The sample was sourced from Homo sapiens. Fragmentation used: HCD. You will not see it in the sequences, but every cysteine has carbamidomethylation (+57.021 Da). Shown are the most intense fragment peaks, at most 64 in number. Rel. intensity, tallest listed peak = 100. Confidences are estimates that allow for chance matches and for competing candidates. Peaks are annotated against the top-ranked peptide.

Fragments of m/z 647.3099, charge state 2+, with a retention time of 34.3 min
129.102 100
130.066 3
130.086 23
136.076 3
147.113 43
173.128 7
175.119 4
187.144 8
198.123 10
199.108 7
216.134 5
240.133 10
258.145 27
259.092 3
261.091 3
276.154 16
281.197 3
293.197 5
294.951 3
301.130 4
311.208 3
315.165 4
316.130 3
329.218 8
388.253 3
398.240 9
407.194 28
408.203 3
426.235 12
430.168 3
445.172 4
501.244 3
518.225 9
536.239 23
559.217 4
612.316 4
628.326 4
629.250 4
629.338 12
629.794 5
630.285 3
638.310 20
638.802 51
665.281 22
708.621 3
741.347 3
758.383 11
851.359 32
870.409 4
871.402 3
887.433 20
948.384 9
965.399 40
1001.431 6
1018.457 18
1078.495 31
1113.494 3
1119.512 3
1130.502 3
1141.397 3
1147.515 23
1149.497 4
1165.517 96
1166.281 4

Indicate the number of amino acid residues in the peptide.
10 residues long.

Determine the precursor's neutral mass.
1292.605 Da, found by subtracting 1.00728 from the m/z and multiplying the difference by 2.

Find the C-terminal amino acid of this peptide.
Lysine (K)

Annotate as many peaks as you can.
y1 +K: 147.113
y2 +E: 276.154
y3 +M: 407.194
y4 +E: 536.239
y5 +E: 665.281
y6 +W: 851.359
y7 +N: 965.399
y8 +L: 1078.495
y9 +S: 1165.517
b2 +KS: 216.134
b3 +L: 329.218
b5 +NW: 629.338
b6 +E: 758.383
b7 +E: 887.433
b8 +M: 1018.457
b9 +E: 1147.515
y1-H2O: 129.102
y1-NH3: 130.086
y2-H2O: 258.145
y4-H2O: 518.225
y7-NH3: 948.384
b2-H2O: 198.123
b2-NH3: 199.108
b3-H2O: 311.208
b4-NH3: 426.235
b5-NH3: 612.316
b6-NH3: 741.347
b7-NH3: 870.409
b8-NH3: 1001.431
a9: 1119.512
prec-H2O++: 638.310
prec-NH3++: 638.802
internal EE: 259.092
internal EM: 261.091
internal NW: 301.130
internal SLN: 315.165
internal WE: 316.130
internal WEE: 445.172
internal SLNW: 501.244
internal NWEE: 559.217

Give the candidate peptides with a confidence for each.
KSLNWEEMEK [very high, 99%]

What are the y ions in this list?
y1, y2, y3, y4, y5, y6, y7, y8 and y9.

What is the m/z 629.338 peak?
For m/z 629.338, the assignment is b5: the first 5 residues (KSLNW), charge 1+.